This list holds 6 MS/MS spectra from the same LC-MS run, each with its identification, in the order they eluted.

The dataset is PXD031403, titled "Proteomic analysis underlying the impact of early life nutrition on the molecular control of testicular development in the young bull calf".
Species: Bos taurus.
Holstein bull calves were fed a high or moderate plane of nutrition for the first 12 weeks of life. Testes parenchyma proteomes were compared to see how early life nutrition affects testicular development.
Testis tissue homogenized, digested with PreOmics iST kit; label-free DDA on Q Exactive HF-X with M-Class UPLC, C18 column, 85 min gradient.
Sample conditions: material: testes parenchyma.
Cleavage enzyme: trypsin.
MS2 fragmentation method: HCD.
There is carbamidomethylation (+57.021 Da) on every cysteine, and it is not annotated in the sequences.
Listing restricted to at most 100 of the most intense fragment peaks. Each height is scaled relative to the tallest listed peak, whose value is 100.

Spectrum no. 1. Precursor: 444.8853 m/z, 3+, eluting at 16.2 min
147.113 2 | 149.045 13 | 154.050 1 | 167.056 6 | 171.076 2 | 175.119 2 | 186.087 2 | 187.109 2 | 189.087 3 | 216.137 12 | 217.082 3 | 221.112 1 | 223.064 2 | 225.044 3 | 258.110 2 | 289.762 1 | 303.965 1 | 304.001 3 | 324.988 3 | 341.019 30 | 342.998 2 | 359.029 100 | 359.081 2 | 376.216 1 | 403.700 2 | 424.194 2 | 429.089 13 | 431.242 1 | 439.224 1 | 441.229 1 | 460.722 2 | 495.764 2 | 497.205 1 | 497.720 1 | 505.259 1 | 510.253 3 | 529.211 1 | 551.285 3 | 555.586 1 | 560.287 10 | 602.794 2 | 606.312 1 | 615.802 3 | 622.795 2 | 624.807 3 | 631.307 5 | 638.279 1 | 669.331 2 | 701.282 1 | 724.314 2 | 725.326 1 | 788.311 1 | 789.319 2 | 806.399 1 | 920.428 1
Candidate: AGGQVNHDLHER
Confidence: 90%
Mods: none | From protein: Midasin (MDN1, A0AAA9TK27) | Residues the ladder does not order: D8-L9, H10-E11
Explained peaks: 175.119 = y1 +R, 441.229 = y3 +HE, 221.112 = y3(2+), 669.331 = y5 +DL, 806.399 = y6 +H, 403.700 = y6(2+), 920.428 = y7 +N, 460.722 = y7(2+), 510.253 = y8(2+) +V, 602.794 = y10(2+) +GQ, 631.307 = y11(2+) +G, 186.087 = b3 +AGG, 424.194 = y3-NH3, 622.795 = y11-NH3(2+)

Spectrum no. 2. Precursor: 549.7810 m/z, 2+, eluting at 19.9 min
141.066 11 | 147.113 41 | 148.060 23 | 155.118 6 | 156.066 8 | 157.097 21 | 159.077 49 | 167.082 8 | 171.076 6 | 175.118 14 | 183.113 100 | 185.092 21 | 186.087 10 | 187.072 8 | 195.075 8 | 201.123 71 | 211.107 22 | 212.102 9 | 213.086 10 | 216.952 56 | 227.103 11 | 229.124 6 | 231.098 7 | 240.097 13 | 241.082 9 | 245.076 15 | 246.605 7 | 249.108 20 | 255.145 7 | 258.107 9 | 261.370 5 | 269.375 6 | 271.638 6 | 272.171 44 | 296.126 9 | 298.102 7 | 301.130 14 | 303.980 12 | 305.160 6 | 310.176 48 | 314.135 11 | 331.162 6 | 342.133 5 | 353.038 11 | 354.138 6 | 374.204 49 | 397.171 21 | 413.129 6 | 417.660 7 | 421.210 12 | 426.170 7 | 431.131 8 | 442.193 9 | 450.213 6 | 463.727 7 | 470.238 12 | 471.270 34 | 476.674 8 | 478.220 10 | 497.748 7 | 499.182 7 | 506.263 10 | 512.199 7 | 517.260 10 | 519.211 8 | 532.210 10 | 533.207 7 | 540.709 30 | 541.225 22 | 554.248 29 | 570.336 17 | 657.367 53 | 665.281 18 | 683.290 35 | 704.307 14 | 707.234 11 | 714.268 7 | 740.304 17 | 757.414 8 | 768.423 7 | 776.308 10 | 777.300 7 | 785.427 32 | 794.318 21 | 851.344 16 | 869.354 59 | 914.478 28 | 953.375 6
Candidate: SPEQSVAQPR
Confidence: 99%
Mods: none | From protein: Condensin-2 complex subunit H2 (NCAPH2, Q3SZL8) | Residues the ladder does not order: A7-Q8
Explained peaks: 175.118 = y1 +R, 272.171 = y2 +P, 471.270 = y4 +AQ, 570.336 = y5 +V, 657.367 = y6 +S, 785.427 = y7 +Q, 914.478 = y8 +E, 506.263 = y9(2+) +P, 185.092 = b2 +SP, 314.135 = b3 +E, 442.193 = b4 +Q, 255.145 = y2-NH3, 497.748 = y9-NH3(2+), 167.082 = b2-H2O, 296.126 = b3-H2O, 512.199 = b5-NH3, 157.097 = a2

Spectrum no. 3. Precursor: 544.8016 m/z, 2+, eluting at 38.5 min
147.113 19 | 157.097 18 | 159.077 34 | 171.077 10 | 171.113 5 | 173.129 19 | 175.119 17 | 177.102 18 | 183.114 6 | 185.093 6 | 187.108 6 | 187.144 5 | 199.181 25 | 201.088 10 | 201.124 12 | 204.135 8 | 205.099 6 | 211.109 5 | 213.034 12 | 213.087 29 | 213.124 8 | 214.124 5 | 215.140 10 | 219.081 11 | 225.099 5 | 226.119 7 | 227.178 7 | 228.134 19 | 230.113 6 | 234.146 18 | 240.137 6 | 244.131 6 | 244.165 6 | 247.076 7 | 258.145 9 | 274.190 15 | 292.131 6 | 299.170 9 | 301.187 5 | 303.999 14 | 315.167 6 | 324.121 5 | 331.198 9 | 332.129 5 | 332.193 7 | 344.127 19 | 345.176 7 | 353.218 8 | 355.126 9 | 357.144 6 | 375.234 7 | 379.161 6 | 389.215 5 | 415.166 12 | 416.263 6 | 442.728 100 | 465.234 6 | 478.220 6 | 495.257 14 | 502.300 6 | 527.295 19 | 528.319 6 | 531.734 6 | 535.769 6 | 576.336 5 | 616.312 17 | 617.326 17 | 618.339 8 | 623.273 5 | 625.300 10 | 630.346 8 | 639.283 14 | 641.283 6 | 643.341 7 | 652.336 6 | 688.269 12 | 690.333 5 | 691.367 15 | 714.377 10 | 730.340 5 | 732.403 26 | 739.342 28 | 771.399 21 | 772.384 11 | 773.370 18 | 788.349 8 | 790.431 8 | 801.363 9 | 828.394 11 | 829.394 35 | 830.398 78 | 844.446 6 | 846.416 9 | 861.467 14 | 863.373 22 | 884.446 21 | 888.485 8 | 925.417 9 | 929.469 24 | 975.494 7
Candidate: LNAVDLSTQK
Confidence: 90%
Mods: none | From protein: Olfactomedin-like protein 2B (OLFML2B, A6QLD2) | Residues the ladder does not order: L1-N2, L6-Q9
Explained peaks: 147.113 = y1 +K, 576.336 = y5, 691.367 = y6 +D, 790.431 = y7 +V, 861.467 = y8 +A, 228.134 = b2 +LN, 299.170 = b3 +A, 258.145 = y2-NH3, 844.446 = y8-NH3, 211.109 = b2-NH3, 495.257 = b5-H2O

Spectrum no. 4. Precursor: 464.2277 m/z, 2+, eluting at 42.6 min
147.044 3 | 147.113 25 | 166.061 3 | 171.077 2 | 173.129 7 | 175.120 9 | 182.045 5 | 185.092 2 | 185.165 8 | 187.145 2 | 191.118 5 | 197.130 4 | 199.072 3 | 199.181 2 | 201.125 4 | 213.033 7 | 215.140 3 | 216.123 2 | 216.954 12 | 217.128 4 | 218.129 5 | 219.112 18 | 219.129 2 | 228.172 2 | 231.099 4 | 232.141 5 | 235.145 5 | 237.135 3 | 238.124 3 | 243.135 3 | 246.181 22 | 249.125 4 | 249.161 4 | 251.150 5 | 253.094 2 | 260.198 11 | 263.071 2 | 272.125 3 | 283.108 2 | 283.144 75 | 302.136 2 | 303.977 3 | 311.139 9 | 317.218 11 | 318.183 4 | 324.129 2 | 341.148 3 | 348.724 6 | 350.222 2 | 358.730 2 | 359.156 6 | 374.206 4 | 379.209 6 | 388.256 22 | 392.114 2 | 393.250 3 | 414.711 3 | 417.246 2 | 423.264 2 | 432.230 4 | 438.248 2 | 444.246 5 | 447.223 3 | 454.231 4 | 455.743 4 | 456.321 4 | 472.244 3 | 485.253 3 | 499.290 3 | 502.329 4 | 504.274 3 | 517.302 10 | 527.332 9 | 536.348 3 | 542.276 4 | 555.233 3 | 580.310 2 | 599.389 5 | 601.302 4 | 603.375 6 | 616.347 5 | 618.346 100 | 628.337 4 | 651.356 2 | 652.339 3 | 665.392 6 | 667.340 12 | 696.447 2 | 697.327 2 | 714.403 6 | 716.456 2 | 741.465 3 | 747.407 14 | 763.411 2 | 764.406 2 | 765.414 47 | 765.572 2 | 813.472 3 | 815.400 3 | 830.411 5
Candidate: DM[+15.9949]ELYLK
Confidence: 90%
Mods: oxidation on M2 | From protein: TBC1 domain family member 13 (TBC1D13, A0AAA9SJI3) | Residues the ladder does not order: D1-M2
Explained peaks: 147.113 = y1 +K, 260.198 = y2 +L, 423.264 = y3 +Y, 536.348 = y4 +L, 665.392 = y5 +E, 263.071 = b2 +DM[+15.9949], 392.114 = b3 +E, 199.072 = b2-CH4SO, 432.230 = precursor-CH4SO(2+)

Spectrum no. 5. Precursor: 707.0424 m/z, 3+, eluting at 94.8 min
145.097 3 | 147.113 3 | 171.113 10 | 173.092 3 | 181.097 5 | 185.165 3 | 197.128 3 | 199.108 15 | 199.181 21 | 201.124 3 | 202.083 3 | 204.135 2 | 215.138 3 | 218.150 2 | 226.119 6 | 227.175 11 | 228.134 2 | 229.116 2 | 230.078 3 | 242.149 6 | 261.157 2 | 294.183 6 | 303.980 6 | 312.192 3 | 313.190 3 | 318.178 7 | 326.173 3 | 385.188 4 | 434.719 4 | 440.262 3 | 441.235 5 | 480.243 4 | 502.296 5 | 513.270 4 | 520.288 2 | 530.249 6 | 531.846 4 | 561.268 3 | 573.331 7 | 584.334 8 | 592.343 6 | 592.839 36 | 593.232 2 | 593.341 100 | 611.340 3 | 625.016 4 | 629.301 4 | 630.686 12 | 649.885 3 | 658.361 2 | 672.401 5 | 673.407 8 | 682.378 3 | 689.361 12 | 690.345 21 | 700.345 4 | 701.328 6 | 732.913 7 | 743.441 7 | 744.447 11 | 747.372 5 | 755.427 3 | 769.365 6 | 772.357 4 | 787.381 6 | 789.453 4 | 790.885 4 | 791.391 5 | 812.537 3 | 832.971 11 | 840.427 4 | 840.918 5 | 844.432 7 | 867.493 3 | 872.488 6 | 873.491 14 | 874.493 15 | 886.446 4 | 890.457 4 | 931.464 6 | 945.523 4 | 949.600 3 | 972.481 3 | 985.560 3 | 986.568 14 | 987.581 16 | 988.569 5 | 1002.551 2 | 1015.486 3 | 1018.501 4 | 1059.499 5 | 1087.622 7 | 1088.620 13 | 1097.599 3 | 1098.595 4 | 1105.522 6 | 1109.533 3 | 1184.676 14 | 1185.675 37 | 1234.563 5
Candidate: NDPQSITADDLHQLLIVAR
Confidence: 90%
Mods: none | From protein: Mini-chromosome maintenance complex-binding protein (MCMBP, A5PJM5) | Residues the ladder does not order: N1-D2, P3-Q4, T7-D10, Q13-R19
Explained peaks: 812.537 = y7, 949.600 = y8 +H, 531.846 = y9(2+) +L, 732.913 = y13(2+), 789.453 = y14(2+) +I, 832.971 = y15(2+) +S, 945.523 = y17(2+) +PQ, 630.686 = y17(3+), 230.078 = b2 +ND, 202.083 = a2
Apparently also in the isolation window: HTFSGVASVESSSGEAFHVGK [z=3] - 147.113 = y1, 204.135 = y2, 440.262 = y4, 629.301 = b6, 700.345 = b7, 844.432 = y8, 886.446 = b9, 931.464 = y9, 1015.486 = b10, 1018.501 = y10, 1105.522 = y11, 1234.563 = y12

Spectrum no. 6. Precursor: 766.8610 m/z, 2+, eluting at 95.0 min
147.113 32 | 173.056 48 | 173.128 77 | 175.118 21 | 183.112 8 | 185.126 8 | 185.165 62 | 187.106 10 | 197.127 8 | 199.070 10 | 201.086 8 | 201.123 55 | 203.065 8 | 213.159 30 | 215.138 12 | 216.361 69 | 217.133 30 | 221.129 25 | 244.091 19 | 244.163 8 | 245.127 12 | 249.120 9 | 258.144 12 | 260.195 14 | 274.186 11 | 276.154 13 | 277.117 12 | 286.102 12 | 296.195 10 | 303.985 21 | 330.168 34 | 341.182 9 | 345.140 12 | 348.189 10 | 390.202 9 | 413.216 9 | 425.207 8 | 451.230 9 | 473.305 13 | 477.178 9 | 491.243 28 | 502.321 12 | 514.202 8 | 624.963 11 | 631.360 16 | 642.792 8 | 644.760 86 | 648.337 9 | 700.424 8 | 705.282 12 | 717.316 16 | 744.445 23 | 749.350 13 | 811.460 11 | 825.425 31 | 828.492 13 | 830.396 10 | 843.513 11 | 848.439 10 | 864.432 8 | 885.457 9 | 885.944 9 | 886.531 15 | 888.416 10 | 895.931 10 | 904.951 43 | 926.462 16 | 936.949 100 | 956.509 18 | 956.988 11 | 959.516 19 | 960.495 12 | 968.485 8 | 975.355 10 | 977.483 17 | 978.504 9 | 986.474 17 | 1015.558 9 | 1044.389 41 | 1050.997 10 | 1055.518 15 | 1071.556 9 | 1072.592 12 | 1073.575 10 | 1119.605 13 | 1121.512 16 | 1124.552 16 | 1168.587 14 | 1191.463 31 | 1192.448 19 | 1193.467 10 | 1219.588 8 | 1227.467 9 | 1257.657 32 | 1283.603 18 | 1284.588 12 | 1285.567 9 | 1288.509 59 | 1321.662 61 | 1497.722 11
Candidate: TFCFESLEMQLK
Confidence: 90%
Mods: only the fixed ones | From protein: Ubiquitin-like modifier-activating enzyme 6 (UBA6, A4FV03) | Residues the ladder does not order: T1-F2, S6-L7, E8-Q10
Explained peaks: 147.113 = y1 +K, 260.195 = y2 +L, 648.337 = y5 +EMQ, 848.439 = y7 +SL, 977.483 = y8 +E, 1124.552 = y9 +F, 1284.588 = y10 +C, 642.792 = y10(2+), 249.120 = b2 +TF, 221.129 = a2
Apparently also in the isolation window: LVSDEM[+15.9949]VLELIEK [z=2] - 213.159 = b2, 276.154 = y2, 502.321 = y4, 631.360 = y5, 744.445 = y6, 843.513 = y7